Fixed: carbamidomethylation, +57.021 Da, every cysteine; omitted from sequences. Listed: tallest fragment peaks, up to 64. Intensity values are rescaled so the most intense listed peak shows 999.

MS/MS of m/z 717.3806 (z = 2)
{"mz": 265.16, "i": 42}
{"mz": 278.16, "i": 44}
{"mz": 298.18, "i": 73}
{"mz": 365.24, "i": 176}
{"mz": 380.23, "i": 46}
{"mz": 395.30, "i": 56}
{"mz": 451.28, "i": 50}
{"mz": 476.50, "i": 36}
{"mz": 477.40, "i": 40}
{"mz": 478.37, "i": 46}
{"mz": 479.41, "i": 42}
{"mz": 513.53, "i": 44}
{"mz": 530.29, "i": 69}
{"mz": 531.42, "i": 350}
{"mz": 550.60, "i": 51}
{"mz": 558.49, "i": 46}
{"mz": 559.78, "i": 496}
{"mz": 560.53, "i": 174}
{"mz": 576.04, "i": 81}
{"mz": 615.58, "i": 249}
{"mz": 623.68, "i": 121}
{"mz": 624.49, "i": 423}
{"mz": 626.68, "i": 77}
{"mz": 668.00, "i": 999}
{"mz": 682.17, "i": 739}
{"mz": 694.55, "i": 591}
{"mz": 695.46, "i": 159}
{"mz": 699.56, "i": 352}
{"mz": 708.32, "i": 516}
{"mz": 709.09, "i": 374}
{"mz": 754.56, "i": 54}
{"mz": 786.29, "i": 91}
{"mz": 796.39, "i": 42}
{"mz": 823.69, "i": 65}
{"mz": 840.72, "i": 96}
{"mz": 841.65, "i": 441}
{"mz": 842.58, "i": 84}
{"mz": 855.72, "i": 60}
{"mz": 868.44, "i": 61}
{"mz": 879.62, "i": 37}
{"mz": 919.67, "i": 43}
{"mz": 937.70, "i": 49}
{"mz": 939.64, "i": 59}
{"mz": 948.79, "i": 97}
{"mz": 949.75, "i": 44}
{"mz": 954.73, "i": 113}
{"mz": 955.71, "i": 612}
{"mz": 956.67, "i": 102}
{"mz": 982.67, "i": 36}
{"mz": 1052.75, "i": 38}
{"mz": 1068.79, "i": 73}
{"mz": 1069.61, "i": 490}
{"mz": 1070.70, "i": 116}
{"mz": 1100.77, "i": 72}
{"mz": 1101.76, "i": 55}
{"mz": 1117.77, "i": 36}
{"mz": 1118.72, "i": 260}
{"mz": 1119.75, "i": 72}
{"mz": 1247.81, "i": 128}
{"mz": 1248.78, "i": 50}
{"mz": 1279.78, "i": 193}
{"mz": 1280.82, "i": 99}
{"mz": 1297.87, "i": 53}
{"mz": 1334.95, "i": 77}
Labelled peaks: 365.24 y3 +PLK(+8.01); 531.42 y4 +R(+10.01); 694.55 y5 +Y; 841.65 y6 +F; 955.71 y7 +N; 478.37 y7++; 1118.72 y8 +Y; 559.78 y8++; 1247.81 y9 +E; 624.49 y9++; 668.00 y10++ +S; 1069.61 b8; 1279.78 b10 +PL; 513.53 y4-H2O; 823.69 y6-H2O; 937.70 y7-H2O; 1100.77 y8-H2O; 615.58 y9-H2O++; 298.18 b3-H2O; 451.28 a4; 708.32 prec-H2O++; 695.46 y5 isotope; 842.58 y6 isotope; 956.67 y7 isotope; 1070.70 b8 isotope; 1119.75 y8 isotope; 1248.78 y9 isotope; 1280.82 b10 isotope
Peptide: VSEYNFYR(+10.01)PLK(+8.01) [high]
Mods: a heavy SILAC label on R8 and a heavy SILAC label on K11 | Matched intensity: 66% | Source protein: Secretory antigen SsaA homolog (NWMN_2443, A0A0H3KAL3) | Location: 115-125 | Neutral mass: 1432.747 Da | Residues whose order the peaks leave open: P9-L10

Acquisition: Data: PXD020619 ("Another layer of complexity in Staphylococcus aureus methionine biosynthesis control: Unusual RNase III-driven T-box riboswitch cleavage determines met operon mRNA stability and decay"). Material from Staphylococcus aureus subsp. aureus str. Newman was analysed. Sample details: strain: Newman; material: cells; medium: chemically defined medium without methionine; treatment: methionine addition after methionine deprivation; dose: 10 mM methionine. The proteins were cleaved with trypsin. Fragment tolerance: 0.5 m/z.